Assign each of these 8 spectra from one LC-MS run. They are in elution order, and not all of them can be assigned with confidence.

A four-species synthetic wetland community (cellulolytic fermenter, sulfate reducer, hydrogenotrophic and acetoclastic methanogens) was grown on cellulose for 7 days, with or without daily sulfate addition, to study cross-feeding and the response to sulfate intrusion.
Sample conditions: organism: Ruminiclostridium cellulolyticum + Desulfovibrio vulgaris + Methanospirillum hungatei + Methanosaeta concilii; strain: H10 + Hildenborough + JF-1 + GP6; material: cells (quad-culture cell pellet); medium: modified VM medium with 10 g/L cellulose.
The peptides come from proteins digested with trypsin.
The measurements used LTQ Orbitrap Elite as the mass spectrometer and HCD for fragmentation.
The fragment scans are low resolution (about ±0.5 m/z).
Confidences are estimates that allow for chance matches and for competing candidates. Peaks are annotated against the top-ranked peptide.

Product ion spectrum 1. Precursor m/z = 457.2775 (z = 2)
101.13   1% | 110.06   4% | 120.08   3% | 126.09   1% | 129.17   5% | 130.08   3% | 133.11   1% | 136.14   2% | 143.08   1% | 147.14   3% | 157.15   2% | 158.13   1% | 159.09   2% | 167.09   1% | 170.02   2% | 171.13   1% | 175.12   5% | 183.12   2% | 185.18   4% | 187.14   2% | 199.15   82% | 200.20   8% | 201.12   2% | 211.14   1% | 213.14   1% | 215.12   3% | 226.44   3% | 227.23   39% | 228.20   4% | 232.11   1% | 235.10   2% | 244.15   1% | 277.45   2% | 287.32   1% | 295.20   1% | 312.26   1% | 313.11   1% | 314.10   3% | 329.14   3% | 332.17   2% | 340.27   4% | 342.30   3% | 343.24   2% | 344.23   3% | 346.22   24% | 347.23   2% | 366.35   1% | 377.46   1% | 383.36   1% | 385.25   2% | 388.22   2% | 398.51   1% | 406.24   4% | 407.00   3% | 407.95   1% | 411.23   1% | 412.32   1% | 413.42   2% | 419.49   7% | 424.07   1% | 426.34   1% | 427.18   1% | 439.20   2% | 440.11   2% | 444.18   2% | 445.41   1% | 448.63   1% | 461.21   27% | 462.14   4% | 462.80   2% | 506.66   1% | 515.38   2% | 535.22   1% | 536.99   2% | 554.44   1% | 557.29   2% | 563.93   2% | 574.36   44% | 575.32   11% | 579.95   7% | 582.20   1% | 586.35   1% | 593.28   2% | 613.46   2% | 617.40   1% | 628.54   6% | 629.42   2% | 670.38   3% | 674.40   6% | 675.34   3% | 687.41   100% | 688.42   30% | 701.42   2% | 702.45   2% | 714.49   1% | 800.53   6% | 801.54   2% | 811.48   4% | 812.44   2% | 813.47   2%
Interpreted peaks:
y1-H2O	157.15
y1	175.12
a2	199.15
y2-NH3	215.12
b2	227.23
y3-NH3	329.14
b3	340.27
y6^2	344.23
y3	346.22
y4	461.21
y4+i	462.14
y5	574.36
y5+i	575.32
y6-NH3	670.38
y6	687.41
y6+i	688.42
y7	800.53
y7+i	801.54
Matches:
  LIIIDNGR (confidence 0.98)

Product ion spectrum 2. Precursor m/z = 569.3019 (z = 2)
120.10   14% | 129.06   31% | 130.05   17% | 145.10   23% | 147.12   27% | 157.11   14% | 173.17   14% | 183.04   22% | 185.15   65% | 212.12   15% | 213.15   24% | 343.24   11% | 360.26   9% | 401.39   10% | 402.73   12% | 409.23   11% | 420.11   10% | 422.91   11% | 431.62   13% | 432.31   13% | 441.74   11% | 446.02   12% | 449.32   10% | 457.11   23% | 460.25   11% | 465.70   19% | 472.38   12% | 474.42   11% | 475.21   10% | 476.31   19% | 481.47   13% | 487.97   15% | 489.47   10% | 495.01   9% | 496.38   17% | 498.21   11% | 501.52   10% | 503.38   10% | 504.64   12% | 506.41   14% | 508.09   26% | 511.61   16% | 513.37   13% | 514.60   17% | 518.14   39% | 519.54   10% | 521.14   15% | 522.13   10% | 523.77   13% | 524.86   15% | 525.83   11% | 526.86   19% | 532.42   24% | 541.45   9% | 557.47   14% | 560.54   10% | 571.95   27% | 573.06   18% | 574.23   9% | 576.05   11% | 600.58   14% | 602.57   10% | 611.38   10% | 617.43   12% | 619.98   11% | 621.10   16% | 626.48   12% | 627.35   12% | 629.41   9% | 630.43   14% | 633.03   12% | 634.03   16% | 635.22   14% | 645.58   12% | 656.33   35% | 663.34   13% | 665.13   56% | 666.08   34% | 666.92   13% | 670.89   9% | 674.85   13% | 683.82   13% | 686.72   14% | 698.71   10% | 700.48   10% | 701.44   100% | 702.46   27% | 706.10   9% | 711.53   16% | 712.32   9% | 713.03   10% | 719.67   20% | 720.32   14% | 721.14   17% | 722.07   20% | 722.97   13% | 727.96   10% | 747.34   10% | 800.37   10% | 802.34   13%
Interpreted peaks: -
Matches: unassigned

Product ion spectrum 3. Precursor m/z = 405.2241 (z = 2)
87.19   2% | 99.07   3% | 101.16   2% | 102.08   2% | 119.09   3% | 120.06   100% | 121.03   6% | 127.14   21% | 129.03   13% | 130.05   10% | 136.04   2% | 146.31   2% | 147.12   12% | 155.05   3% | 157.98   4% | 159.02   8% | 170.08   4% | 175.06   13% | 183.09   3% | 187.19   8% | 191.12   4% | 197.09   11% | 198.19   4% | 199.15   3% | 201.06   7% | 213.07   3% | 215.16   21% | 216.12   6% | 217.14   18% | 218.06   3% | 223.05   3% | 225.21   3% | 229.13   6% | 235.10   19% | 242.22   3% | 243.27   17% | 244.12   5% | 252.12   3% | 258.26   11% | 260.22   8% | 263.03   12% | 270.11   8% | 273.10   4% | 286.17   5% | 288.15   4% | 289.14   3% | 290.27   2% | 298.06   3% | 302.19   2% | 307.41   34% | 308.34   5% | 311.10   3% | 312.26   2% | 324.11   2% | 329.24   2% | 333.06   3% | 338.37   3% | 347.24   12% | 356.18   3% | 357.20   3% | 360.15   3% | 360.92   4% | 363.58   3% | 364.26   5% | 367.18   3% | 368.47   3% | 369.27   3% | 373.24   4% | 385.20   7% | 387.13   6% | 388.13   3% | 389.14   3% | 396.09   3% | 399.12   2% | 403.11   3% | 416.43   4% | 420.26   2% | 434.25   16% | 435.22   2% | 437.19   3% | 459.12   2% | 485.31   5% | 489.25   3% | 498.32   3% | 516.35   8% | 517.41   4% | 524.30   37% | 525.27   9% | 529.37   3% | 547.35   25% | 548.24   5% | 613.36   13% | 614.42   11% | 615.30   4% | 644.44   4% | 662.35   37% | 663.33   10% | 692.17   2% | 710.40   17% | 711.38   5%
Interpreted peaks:
y1-H2O	129.03
y1	147.12
a2	235.10
y2-H2O	242.22
y2	260.22
b2	263.03
y3-H2O	329.24
y3	347.24
y4	434.25
y5-H2O	529.37
y5	547.35
y5+i	548.24
y6	662.35
Matches:
  FDLSSLK (confidence 0.95)

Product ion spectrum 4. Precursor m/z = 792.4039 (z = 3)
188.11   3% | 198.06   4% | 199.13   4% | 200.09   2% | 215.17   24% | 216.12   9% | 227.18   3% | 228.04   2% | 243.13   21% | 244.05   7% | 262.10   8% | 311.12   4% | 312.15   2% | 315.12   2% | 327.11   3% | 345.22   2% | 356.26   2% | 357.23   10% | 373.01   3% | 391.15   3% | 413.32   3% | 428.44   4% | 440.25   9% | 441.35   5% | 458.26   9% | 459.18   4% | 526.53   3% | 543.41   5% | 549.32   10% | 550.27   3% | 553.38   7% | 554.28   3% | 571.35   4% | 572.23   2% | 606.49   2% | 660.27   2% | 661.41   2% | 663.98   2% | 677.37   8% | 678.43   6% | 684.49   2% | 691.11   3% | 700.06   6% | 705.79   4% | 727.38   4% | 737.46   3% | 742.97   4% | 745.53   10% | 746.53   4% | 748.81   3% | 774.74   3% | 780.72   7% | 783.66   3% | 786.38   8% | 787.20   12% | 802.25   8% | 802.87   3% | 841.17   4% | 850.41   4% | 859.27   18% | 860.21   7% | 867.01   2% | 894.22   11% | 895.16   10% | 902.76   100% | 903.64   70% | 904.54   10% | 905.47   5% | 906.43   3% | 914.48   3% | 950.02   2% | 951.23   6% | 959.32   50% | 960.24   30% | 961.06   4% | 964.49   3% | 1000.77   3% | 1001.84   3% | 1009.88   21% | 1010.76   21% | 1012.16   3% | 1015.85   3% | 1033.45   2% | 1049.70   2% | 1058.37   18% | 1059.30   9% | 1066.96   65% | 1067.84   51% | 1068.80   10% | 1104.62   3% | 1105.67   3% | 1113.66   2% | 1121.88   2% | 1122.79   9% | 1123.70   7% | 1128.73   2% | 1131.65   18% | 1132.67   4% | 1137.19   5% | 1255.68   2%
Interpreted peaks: -
Matches: unassigned

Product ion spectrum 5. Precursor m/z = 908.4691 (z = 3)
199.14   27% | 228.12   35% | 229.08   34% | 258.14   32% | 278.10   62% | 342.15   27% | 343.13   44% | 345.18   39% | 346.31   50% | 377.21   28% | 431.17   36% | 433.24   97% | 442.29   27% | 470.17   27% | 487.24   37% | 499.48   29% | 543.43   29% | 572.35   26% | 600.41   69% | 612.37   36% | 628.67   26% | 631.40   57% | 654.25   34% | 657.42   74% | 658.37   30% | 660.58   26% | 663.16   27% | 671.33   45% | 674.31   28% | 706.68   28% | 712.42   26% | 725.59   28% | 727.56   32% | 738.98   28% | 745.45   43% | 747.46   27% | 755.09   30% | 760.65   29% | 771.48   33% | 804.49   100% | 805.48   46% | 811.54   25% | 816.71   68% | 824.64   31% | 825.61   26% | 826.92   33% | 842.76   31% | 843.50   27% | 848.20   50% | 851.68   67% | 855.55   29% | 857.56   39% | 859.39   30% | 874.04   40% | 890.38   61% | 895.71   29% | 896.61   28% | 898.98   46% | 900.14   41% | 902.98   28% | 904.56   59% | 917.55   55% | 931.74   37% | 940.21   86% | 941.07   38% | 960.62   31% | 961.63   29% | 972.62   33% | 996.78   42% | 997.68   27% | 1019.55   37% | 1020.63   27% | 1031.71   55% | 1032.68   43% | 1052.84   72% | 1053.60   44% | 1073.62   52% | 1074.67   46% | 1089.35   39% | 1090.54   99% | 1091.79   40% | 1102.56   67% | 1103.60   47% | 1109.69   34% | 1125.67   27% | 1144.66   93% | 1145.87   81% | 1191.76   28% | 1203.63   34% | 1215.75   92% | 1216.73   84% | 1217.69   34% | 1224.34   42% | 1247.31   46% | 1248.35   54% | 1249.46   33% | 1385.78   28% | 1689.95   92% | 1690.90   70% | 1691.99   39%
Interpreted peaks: -
Matches: unidentified

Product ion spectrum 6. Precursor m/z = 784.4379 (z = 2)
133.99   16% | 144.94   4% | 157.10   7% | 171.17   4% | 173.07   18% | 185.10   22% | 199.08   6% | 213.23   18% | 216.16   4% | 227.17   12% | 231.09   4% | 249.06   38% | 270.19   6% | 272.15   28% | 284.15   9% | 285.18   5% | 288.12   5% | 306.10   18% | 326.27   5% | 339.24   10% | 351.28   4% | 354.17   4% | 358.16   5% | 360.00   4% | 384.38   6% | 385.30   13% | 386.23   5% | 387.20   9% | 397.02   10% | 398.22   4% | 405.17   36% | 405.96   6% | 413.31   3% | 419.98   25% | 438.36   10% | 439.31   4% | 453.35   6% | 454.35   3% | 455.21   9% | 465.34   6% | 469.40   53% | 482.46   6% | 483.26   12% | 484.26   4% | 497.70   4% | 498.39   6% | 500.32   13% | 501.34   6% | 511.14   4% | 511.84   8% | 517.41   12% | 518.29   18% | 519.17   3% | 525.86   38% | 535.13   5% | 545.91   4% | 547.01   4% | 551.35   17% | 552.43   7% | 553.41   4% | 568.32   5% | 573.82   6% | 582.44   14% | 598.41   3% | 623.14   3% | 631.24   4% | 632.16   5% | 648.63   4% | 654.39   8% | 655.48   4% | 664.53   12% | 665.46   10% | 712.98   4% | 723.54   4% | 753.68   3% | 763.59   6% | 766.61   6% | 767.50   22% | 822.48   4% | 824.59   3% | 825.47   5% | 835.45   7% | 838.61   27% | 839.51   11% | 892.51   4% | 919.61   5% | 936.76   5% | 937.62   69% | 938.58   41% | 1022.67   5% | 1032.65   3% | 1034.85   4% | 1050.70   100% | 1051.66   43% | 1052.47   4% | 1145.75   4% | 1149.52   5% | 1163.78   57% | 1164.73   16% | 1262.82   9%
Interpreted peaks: -
Matches: unidentified

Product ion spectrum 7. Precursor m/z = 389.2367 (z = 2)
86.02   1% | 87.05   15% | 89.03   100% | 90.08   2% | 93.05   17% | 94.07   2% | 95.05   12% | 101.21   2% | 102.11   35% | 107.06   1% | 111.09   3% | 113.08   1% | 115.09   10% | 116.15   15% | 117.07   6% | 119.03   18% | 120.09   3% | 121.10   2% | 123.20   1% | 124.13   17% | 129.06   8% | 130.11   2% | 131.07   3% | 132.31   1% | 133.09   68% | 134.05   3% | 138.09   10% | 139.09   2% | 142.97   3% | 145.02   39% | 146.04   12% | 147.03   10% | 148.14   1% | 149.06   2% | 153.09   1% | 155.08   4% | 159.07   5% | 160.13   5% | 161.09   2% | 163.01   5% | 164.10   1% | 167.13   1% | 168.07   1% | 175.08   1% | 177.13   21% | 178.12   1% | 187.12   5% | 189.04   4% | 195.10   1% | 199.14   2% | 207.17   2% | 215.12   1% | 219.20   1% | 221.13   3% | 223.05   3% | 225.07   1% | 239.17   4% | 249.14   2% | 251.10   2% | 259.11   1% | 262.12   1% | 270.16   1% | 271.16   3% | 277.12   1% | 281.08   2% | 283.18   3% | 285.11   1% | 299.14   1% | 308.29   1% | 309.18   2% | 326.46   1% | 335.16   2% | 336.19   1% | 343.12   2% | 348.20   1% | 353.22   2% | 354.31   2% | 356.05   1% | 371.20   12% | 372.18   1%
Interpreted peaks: -
Matches: none found

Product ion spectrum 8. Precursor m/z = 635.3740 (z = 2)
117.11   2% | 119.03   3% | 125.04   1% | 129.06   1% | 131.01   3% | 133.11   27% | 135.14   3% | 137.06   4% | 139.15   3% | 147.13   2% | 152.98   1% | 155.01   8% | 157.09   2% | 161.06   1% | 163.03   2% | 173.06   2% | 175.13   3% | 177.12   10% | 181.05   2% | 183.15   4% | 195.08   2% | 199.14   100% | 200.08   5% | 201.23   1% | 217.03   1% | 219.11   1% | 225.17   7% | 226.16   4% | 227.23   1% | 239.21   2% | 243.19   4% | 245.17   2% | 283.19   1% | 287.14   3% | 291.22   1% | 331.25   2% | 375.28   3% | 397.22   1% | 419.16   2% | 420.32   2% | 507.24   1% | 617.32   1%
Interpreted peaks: -
Matches: no peptide assigned